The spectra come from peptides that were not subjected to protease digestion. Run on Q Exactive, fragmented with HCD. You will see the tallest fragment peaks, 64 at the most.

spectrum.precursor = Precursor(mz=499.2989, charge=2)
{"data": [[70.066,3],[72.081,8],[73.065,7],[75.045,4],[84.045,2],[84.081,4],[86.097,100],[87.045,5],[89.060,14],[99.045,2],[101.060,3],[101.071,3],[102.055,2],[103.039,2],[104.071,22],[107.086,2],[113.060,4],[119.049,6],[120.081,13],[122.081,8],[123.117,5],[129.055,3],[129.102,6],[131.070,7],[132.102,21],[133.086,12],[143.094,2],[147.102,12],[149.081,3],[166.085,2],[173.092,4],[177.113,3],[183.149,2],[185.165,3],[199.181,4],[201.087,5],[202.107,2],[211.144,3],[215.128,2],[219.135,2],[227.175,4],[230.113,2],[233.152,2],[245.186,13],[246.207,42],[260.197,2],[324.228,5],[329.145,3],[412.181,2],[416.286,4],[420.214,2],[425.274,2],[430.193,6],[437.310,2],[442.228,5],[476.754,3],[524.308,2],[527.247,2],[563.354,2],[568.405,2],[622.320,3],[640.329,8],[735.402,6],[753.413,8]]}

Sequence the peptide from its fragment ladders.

For precursor m/z 499.2989 and charge 2+: neutral mass 996.583 Da.

y ladder from the C-terminus, baseline water + proton = 19.018:
y1 132.102: +113.084 = L/I
y2 245.186: +113.084 = L/I
y 568.405: +323.219 = a gap, left open
Last y ion to whole peptide (MH+): 429.19 = a gap, left open

Beginning at a proton (1.007), read the b ions from the N-terminus:
b2 201.087: +200.080 = a mass that would fit A + E, or C + P
b3 329.145: +128.058 = Q
b4 430.193: +101.048 = T
b5 527.247: +97.054 = P
b6 640.329: +113.082 = L/I
b7 753.413: +113.084 = L/I
The gap from the last b ion to the whole peptide (MH+, less water) is 226.17, which corresponds to maybe L/I + L/I

Result: <200.080>QTPLLLL, incomplete where a mass is shown. L is written for L/I.

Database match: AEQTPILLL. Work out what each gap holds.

200.080 = AE (calculated 200.080)
The whole peptide comes to 996.586 Da, against 996.583 measured.

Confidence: very high, 99%
Fragment ions: {"86.10": "immonium L/I", "132.10": "y1", "245.19": "y2", "753.41": "b7", "640.33": "b6", "430.19": "b4", "735.40": "b7-H2O", "324.23": "internal PIL", "201.09": "b2", "173.09": "a2", "227.18": "y2-H2O", "622.32": "b6-H2O", "70.07": "immonium P", "211.14": "internal PI", "329.15": "b3", "101.07": "immonium Q", "183.15": "internal PI-CO", "84.05": "immonium E-H2O", "230.11": "internal QT", "527.25": "b5", "568.41": "y5", "412.18": "b4-H2O", "437.31": "internal PILL", "102.06": "immonium E", "425.27": "internal TPIL"}